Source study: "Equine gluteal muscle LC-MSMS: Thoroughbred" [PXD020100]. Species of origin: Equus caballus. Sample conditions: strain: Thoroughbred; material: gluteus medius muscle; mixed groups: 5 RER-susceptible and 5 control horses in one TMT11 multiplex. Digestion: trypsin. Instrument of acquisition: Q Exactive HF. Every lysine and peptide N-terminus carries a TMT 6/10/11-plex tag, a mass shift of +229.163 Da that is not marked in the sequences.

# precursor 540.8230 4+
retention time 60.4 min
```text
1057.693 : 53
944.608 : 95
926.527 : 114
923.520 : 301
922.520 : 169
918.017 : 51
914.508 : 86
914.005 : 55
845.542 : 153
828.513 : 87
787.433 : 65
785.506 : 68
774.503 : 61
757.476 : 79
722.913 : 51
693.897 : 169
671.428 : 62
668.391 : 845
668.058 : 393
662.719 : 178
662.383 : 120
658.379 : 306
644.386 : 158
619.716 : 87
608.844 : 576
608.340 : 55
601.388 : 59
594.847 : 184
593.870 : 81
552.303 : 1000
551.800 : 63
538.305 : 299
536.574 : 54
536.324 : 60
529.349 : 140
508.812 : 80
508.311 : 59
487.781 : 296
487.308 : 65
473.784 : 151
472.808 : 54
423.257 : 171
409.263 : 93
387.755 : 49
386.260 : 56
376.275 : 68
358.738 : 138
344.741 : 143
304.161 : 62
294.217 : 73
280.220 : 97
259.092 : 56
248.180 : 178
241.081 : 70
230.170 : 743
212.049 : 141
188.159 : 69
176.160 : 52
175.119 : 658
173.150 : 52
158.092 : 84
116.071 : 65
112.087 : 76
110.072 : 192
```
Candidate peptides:
* KEEEELVALKER (0.99)
Modifications: only the fixed ones
Molecular formula: C87[13C]12H169N20[15N]3O29
Calculated mass: 2159.2770 Da
Precursor error: -6.5 ppm
Matched intensity: 57%
Cleavages seen: 10 of 11
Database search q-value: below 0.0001
Measured neutral mass: 2159.263 Da
Marked peaks: R-NH3 immonium = 112.09; y1-NH3 = 158.09; y1 = 175.12; cleaved tag = 230.17; int EE-H2O = 241.08; int EE = 259.09; b1++ = 294.22; y2 = 304.16; b2++ = 358.74; y4++ = 387.76; b3++ = 423.26; y6++ = 472.81; int KE = 487.31; b4++ = 487.78; y7++ = 529.35; precursor-H2O++++ = 536.32; precursor-NH3++++ = 536.57; b5++ = 552.30; y8++ = 593.87; b6++ = 608.84; b10+++ = 619.72; y3-NH3 = 644.39; b7++ = 658.38; int ALKE = 671.43; b8++ = 693.90; y10++ = 722.91; y4-NH3 = 757.48; y4 = 774.50; y11++ = 787.43; y5-NH3 = 828.51; y5 = 845.54; y6 = 944.61; y7 = 1057.69